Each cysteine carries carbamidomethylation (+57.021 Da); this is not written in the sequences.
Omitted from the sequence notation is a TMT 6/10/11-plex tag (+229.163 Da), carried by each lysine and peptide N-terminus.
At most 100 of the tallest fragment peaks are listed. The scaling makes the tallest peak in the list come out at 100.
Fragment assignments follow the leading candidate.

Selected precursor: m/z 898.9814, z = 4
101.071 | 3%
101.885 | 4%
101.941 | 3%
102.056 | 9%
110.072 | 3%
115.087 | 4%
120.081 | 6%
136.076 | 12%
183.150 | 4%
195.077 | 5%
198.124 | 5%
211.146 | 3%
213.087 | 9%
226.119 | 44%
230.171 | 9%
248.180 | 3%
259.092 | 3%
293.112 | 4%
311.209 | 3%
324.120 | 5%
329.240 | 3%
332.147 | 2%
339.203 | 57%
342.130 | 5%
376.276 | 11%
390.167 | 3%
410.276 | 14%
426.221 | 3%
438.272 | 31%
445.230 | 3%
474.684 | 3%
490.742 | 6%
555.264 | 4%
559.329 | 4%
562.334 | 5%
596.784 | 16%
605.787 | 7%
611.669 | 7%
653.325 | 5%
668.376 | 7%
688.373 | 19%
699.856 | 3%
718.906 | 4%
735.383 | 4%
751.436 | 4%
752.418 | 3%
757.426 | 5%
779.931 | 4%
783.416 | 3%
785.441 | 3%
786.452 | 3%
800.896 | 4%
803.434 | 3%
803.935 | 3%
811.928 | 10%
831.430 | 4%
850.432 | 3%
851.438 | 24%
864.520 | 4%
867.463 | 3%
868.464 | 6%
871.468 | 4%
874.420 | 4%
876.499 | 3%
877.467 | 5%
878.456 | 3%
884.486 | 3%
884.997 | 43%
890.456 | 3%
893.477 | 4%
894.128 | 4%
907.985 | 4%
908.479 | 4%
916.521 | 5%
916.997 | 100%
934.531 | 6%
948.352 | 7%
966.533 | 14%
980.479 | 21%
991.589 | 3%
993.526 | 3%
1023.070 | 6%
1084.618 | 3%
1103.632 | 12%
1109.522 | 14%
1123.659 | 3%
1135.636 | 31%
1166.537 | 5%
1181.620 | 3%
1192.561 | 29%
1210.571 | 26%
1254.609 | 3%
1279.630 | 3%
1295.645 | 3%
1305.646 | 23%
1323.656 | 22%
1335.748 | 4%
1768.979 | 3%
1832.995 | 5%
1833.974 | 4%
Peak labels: 376.276 -> y1 +K, 1123.659 -> y5, 562.334 -> y5^2, 1335.748 -> y7 +PD, 668.376 -> y7^2, 783.416 -> y9^2 +ET, 811.928 -> y10^2 +G, 868.464 -> y11^2 +I, 1832.995 -> y12 +P, 916.997 -> y12^2, 611.669 -> y12^3, 966.533 -> y13^2 +V, 1023.070 -> y14^2 +L, 1135.636 -> y16^2 +PQ, 757.426 -> y16^3, 329.240 -> b1 +V, 559.329 -> b3 +TE, 688.373 -> b4 +E, 851.438 -> b5 +Y, 980.479 -> b6 +E, 1109.522 -> b7 +E, 1210.571 -> b8 +T, 1323.656 -> b9 +I, 779.931 -> y10-CH4SO^2, 1768.979 -> y12-CH4SO, 884.997 -> y12-CH4SO^2, 907.985 -> y12-H2O^2, 908.479 -> y12-NH3^2, 934.531 -> y13-CH4SO^2, 1103.632 -> y16-CH4SO^2, 1192.561 -> b8-H2O, 1305.646 -> b9-H2O, 183.150 -> int. IP-CO, 198.124 -> int. PQ-CO, 211.146 -> int. IP, 213.087 -> int. PD, 226.119 -> int. PQ, 259.092 -> int. EE, 293.112 -> int. EY, 339.203 -> int. IPQ, 438.272 -> int. PQLV, 101.071 -> imm Q, 102.056 -> imm E, 136.076 -> imm Y, 230.171 -> whole tag
Sequence: VTEEYEETIPQLVPIGETPDKENM[+15.9949]K (0.99)
Mods: oxidation on M24
Chemical formula: C150[13C]12H261N32[15N]3O53S
Calculated monoisotopic mass: 3591.8838 Da
Mass error: +3.5 ppm
Explained intensity: 75%
Bond coverage: 17 of 24
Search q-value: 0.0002
Observed mass: 3591.896 Da
Stretches of unproven order: T2-E3, P10-Q11, E17-T18, P19-D20, K21-M24

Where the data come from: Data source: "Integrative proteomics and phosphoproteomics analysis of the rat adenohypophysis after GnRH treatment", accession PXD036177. Sample: Rattus norvegicus. Recorded for this sample: material: adenohypophysis; multiplexed conditions: negative control and GnRH (gonadorelin) treated. Digestion of the proteins employed trypsin. Run on Q Exactive HF, fragmented with HCD.